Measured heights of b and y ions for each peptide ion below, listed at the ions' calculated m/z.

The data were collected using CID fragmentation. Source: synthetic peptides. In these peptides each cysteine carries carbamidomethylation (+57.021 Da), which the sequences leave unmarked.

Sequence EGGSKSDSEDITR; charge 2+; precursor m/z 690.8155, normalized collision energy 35
273.630	1	b(6)++
276.167	8	y(2)
331.125	2	b(4)
389.251	42	y(3)
418.193	1	y(7)++
459.220	3	b(5)
496.694	1	b(10)++
504.278	18	y(4)
525.757	8	y(9)++
546.252	5	b(6)
569.273	12	y(10)++
597.784	11	y(11)++
603.760	5	b(12)++
626.294	48	y(12)++
633.320	20	y(5)
661.279	21	b(7)
720.352	46	y(6)
748.311	3	b(8)
835.379	34	y(7)
877.353	5	b(9)
922.411	100	y(8)
992.380	22	b(10)
1050.506	9	y(9)
1105.464	5	b(11)
1137.538	2	y(10)
1206.512	2	b(12)

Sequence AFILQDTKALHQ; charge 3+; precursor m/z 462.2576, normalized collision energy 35
219.113	11	b(2)
332.197	3	b(3)
349.203	4	y(6)++
445.281	2	b(4)
470.746	6	y(8)++
527.288	37	y(9)++
583.830	100	y(10)++
619.848	3	b(11)++
657.364	3	y(11)++

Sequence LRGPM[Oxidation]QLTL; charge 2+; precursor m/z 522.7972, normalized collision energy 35
212.637	12	b(4)++
233.150	38	y(2)
270.192	10	b(2)
286.155	5	b(5)++
327.214	3	b(3)
346.234	5	y(3)
406.726	5	b(7)++
424.267	3	b(4)
457.250	100	b(8)++
466.255	25	y(8)++
474.292	8	y(4)
571.302	6	b(5)
699.361	13	b(6)
718.380	9	y(6)
775.402	16	y(7)
812.445	26	b(7)
913.492	9	b(8)
931.503	3	y(8)

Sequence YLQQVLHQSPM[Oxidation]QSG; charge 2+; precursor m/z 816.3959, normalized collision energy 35
291.130	3	y(3)
405.213	3	b(3)
438.165	3	y(4)
441.745	2	b(7)++
533.272	4	b(4)
535.218	65	y(5)
614.293	3	y(11)++
622.250	10	y(6)
632.340	14	b(5)
671.335	12	b(11)++
678.322	15	y(12)++
735.364	55	b(12)++
745.424	13	b(6)
750.309	5	y(7)
778.880	50	b(13)++
882.483	8	b(7)
887.368	18	y(8)
1000.452	16	y(9)
1010.542	15	b(8)
1097.574	100	b(9)
1099.520	10	y(10)
1194.627	2	b(10)
1227.579	4	y(11)
1341.662	10	b(11)

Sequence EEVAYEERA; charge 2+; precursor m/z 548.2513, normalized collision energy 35
246.156	7	y(2)
259.092	8	b(2)
334.156	2	y(5)++
358.161	6	b(3)
369.674	1	y(6)++
375.199	26	y(3)
419.209	16	y(7)++
429.198	6	b(4)
503.727	18	b(8)++
504.241	100	y(4)
592.261	4	b(5)
667.305	67	y(5)
721.304	2	b(6)
738.342	38	y(6)
837.410	15	y(7)
850.346	2	b(7)

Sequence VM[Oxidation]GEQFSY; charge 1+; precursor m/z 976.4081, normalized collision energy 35
304.133	2	b(3)
416.182	3	y(3)
433.175	13	b(4)
544.240	27	y(4)
561.234	48	b(5)
673.283	6	y(5)
708.302	100	b(6)
730.304	19	y(6)
795.334	86	b(7)
877.340	9	y(7)

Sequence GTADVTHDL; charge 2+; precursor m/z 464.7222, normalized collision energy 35
159.076	18	b(2)
230.114	3	b(3)
243.121	3	y(4)++
247.129	10	y(2)
292.656	3	y(5)++
341.661	5	b(7)++
345.140	26	b(4)
384.188	31	y(3)
385.688	59	y(7)++
399.175	85	b(8)++
436.211	23	y(8)++
444.209	64	b(5)
485.235	100	y(4)
545.257	10	b(6)
584.304	36	y(5)
682.315	13	b(7)
699.331	56	y(6)
770.368	87	y(7)
797.342	31	b(8)

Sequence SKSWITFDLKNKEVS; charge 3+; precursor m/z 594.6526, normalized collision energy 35
205.118	1	y(2)
216.134	7	b(2)
303.166	2	b(3)
352.192	2	b(6)++
409.243	26	y(7)++
462.256	2	y(4)
466.756	2	y(8)++
483.240	2	b(8)++
489.246	3	b(4)
539.782	4	b(9)++
540.290	3	y(9)++
576.299	10	y(5)
602.330	2	b(5)
603.830	1	b(10)++
647.356	9	y(11)++
660.851	1	b(11)++
703.377	2	b(6)
704.394	5	y(6)
724.898	3	b(12)++
740.396	25	y(12)++
783.912	100	y(13)++
789.420	9	b(13)++
817.478	2	y(7)
838.954	3	b(14)++
850.446	1	b(7)
932.505	2	y(8)
965.473	12	b(8)
1078.557	2	b(9)
1079.573	2	y(9)
1180.621	2	y(10)

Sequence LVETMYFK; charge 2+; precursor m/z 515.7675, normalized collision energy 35
213.160	23	b(2)
294.181	2	y(2)
342.202	5	b(3)
443.250	2	b(4)
457.245	4	y(3)
459.225	1	y(7)++
574.291	2	b(5)
588.285	3	y(4)
689.333	15	y(5)
737.354	1	b(6)
818.375	100	y(6)
884.422	2	b(7)
917.444	4	y(7)

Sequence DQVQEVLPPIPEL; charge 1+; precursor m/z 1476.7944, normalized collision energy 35
568.334	1	y(5)
665.387	100	y(6)
699.331	2	b(6)
778.471	9	y(7)
812.415	10	b(7)
877.539	1	y(8)
909.468	2	b(8)
1006.582	2	y(9)
1119.604	33	b(10)

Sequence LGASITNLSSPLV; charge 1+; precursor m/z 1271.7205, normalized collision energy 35
415.255	3	y(4)
502.287	2	y(5)
615.371	3	y(6)
657.357	17	b(7)
729.414	17	y(7)
770.441	34	b(8)
830.462	19	y(8)
857.473	33	b(9)
943.546	6	y(9)
944.505	100	b(10)
1030.578	6	y(10)
1041.557	12	b(11)
1101.615	12	y(11)
1154.642	98	b(12)
1158.636	3	y(12)

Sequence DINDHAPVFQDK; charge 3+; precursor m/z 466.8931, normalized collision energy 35
229.118	7	b(2)
269.137	2	y(4)++
367.198	5	y(6)++
382.172	1	b(7)++
431.706	5	b(8)++
528.759	4	y(9)++
537.267	8	y(4)
585.781	100	y(10)++
636.335	2	y(5)
666.284	2	b(6)
733.388	2	y(6)

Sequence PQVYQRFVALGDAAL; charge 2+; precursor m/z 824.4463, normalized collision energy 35
325.187	7	b(3)
389.203	1	y(4)
446.225	10	y(5)
460.243	3	b(7)++
488.250	4	b(4)
509.777	5	b(8)++
545.296	21	b(9)++
559.309	15	y(6)
580.825	4	y(11)++
601.838	23	b(10)++
616.309	8	b(5)
630.346	31	y(7)
687.862	90	b(12)++
711.891	5	y(13)++
723.380	77	b(13)++
729.414	7	y(8)
758.899	100	b(14)++
772.410	13	b(6)
775.920	1	y(14)++
876.483	2	y(9)
919.478	13	b(7)
1018.547	87	b(8)
1032.584	9	y(10)
1089.584	56	b(9)
1160.642	8	y(11)
1202.668	78	b(10)
1259.690	7	b(11)
1323.706	12	y(12)
1374.716	3	b(12)
1422.774	11	y(13)
1445.754	2	b(13)

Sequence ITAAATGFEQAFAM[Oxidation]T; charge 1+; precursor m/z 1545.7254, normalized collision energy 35
485.206	2	y(4)
529.298	3	b(6)
556.244	2	y(5)
684.302	15	y(6)
733.388	4	b(8)
813.345	10	y(7)
862.430	7	b(9)
960.413	8	y(8)
990.489	28	b(10)
1017.435	18	y(9)
1061.526	50	b(11)
1118.482	19	y(10)
1189.519	21	y(11)
1208.595	76	b(12)
1260.557	17	y(12)
1279.632	61	b(13)
1331.594	14	y(13)
1426.667	100	b(14)
1432.641	2	y(14)